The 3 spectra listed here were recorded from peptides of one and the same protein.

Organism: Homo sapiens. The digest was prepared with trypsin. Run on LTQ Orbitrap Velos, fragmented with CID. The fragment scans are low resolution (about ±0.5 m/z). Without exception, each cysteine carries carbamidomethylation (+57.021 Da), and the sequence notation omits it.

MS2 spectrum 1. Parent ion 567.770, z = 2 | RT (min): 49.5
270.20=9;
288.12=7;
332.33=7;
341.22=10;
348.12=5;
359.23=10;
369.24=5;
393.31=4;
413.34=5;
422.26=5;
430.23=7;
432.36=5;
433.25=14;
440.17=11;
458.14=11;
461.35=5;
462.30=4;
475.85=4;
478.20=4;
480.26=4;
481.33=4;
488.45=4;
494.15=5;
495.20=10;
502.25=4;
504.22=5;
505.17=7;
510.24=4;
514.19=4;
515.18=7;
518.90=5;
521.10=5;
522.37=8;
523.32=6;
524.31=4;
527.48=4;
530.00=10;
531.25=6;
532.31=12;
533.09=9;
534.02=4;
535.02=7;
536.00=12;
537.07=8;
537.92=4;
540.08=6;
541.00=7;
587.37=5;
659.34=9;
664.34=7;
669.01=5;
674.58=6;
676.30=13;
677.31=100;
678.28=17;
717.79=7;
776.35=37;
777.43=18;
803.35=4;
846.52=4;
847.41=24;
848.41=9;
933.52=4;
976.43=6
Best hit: ASEAVEDTFR(+10) (prob. 99%)
Annotated peaks:
| m/z | ion |
|---|---|
| 270.20 | b3-H2O |
| 288.12 | b3 |
| 332.33 | y2 |
| 341.22 | b4-H2O |
| 359.23 | b4 |
| 430.23 | a5 |
| 433.25 | y3 |
| 440.17 | b5-H2O |
| 458.14 | b5 |
| 532.31 | y9^2 |
| 587.37 | b6 |
| 659.34 | y5-H2O |
| 677.31 | y5 |
| 678.28 | y5 isotope |
| 776.35 | y6 |
| 777.43 | y6 isotope |
| 803.35 | b8 |
| 847.41 | y7 |
| 848.41 | y7 isotope |
| 976.43 | y8 |

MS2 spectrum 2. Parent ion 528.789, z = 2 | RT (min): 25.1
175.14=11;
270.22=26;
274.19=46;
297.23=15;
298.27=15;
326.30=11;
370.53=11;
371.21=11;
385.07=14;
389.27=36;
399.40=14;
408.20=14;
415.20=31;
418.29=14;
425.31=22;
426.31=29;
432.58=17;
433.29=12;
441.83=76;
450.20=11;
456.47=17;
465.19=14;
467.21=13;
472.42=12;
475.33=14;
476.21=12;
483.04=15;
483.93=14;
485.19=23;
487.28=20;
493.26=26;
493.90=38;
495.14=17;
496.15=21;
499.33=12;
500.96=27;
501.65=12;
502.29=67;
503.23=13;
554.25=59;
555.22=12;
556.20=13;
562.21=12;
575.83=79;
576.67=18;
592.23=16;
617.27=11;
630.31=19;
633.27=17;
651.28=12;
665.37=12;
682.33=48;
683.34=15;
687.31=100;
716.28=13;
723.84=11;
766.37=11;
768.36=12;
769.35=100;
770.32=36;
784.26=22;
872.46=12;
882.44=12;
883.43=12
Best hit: SSLSQQQLR(+10) (prob. 99%)
Annotated peaks:
| m/z | ion |
|---|---|
| 175.14 | b2 |
| 270.22 | b3-H2O |
| 298.27 | y2 |
| 408.20 | y3-H2O |
| 426.31 | y3 |
| 441.83 | y7^2 |
| 485.19 | b5-H2O or y8^2 |
| 554.25 | y4 |
| 555.22 | y4 isotope |
| 682.33 | y5 |
| 683.34 | y5 isotope |
| 769.35 | y6 |
| 770.32 | y6 isotope |
| 872.46 | b8 |
| 882.44 | y7 |

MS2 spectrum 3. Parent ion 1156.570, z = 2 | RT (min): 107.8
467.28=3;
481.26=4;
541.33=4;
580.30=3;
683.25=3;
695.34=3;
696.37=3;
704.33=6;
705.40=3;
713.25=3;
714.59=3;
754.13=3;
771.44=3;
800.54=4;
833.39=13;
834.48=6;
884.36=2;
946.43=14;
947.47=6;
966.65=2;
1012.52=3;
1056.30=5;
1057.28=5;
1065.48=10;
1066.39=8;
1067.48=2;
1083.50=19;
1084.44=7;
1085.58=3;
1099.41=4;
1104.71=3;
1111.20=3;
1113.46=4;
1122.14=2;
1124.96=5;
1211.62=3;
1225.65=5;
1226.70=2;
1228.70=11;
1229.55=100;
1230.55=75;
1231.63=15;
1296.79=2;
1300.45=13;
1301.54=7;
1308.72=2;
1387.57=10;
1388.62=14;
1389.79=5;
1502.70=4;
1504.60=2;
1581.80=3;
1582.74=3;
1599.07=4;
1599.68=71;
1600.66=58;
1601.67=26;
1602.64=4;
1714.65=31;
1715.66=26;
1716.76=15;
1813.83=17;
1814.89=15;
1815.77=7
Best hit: AQLSVVDPDSAPGEIEYEVQR(+10) (prob. 99%)
Annotated peaks:
| m/z | ion |
|---|---|
| 481.26 | b5-H2O |
| 541.33 | y4 |
| 580.30 | b6-H2O |
| 695.34 | b7-H2O |
| 704.33 | y5 |
| 705.40 | y5 isotope |
| 713.25 | b7 |
| 800.54 | y14^2 |
| 833.39 | y6 |
| 834.48 | y6 isotope |
| 946.43 | y7 |
| 947.47 | y7 isotope |
| 1012.52 | b10 |
| 1065.48 | b11-H2O |
| 1083.50 | b11 |
| 1084.44 | b11 isotope |
| 1211.62 | y10-H2O |
| 1229.55 | y10 |
| 1230.55 | y10 isotope |
| 1300.45 | y11 |
| 1301.54 | y11 isotope |
| 1387.57 | y12 |
| 1502.70 | y13 |
| 1581.80 | y14-H2O |
| 1599.68 | y14 |
| 1600.66 | y14 isotope |
| 1714.65 | y15 |
| 1715.66 | y15 isotope |
| 1813.83 | y16 |
| 1814.89 | y16 isotope |

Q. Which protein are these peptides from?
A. Chondroitin sulfate proteoglycan 4 (CSPG4, Q6UVK1).